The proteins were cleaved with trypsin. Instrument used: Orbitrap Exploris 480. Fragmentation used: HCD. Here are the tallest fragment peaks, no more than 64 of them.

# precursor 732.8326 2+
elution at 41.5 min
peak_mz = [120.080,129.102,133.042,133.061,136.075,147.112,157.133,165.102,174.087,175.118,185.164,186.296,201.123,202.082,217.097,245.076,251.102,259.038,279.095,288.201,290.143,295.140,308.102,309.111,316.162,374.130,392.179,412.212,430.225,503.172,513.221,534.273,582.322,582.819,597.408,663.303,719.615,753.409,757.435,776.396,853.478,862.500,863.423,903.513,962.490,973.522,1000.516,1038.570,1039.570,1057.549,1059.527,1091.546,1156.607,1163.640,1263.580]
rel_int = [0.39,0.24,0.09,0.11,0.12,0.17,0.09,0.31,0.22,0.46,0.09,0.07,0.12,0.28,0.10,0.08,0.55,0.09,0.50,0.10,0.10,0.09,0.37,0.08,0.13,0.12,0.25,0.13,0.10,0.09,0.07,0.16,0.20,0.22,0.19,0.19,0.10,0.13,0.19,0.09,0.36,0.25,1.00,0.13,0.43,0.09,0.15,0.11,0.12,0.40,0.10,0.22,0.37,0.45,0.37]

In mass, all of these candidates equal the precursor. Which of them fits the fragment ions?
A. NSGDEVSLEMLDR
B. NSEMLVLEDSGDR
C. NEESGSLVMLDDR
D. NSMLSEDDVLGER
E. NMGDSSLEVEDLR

Option A. Series b and y, matched ions: 12 for A, 4 for B, 2 for C, 3 for D and 2 for E.

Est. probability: 99%
Fragment annotation: y7 = 863.423, y1 = 175.118, y8 = 962.490, y11 = 1263.580, b2 = 202.082, a2 = 174.087, y9 = 1091.546, y5 = 663.303, y4 = 534.273, b4 = 374.130, y2 = 290.143, y6 = 776.396, b5 = 503.172